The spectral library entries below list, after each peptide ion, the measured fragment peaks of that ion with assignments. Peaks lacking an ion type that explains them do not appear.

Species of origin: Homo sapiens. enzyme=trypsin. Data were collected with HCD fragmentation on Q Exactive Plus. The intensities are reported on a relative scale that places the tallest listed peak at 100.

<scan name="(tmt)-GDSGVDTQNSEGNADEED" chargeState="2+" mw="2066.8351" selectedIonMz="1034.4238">
<mz_values>134.045 172.071 186.087 187.071 217.081 230.170 241.081 243.108 245.076 259.092 263.087 283.103 301.113 316.113 374.118 402.217 489.249 546.270 617.343 645.338 760.365 843.402 861.413 961.475 971.460 989.470 1103.513 1162.548 1172.534 1190.544 1291.593 1301.577 1319.587 1376.607 1490.650</mz_values>
<intensity_values>14 7 6 8 14 8 11 7 42 10 6 7 7 5 10 26 10 23 24 39 100 10 27 12 10 35 35 7 7 14 7 6 18 6 13</intensity_values>
<ion>"y1" "int. GN" "int. NA" "int. EG" "int. DT" "tag ion" "int. EE-H2O" "int. QN" "y2-H2O" "int. EE" "y2" "int. EGN-H2O" "int. EGN" "int. ADE" "y3-H2O" "b2" "b3" "b4" "a5" "b5" "b6" "b7-H2O" "b7" "a8" "b8-H2O" "b8" "b9" "a10" "b10-H2O" "b10" "a11" "b11-H2O" "b11" "b12" "b13"</ion>
</scan>
ID confidence: firm

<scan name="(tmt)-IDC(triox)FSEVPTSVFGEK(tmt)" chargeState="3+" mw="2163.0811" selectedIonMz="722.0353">
<mz_values>120.080 171.112 181.097 199.107 230.170 268.128 286.139 343.253 376.274 458.280 505.317 562.338 609.273 709.406 728.346 756.341 808.474 825.363 843.373 895.506 954.405 996.553 1093.604</mz_values>
<intensity_values>32 13 16 15 31 36 8 15 37 37 24 92 52 100 18 36 15 24 10 14 10 7 10</intensity_values>
<ion>"Imm-F" "int. PT-CO" "int. PT-H2O" "int. PT" "tag ion" "int. PTS-H2O" "int. PTS" "b1" "y1" "b2" "y2" "y3" "b3" "y4" "a4" "b4" "y5" "b5-H2O" "b5" "y6" "b6-H2O" "y7" "y8"</ion>
</scan>
ID confidence: good